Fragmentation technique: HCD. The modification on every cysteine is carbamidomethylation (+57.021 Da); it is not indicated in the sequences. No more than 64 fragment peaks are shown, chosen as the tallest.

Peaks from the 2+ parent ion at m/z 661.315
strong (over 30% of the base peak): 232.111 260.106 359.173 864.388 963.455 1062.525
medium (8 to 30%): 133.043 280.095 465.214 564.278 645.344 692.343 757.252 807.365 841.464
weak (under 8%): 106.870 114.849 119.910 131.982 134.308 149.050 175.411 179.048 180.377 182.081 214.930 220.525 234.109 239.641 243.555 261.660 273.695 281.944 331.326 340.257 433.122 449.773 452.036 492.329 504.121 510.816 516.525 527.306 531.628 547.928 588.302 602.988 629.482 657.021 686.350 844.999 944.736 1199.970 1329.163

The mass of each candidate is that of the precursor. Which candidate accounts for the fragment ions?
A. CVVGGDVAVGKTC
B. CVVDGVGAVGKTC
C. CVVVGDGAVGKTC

The answer is CVVVGDGAVGKTC, option C.

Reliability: 0.99
Fragment annotation:
ion	m/z
a1	133.043
y1	179.048
a2	232.111
b2	260.106
y2	280.095
b3	359.173
y4	465.214
y5	564.278
y7	692.343
y8	807.365
y9	864.388
y10	963.455
y11	1062.525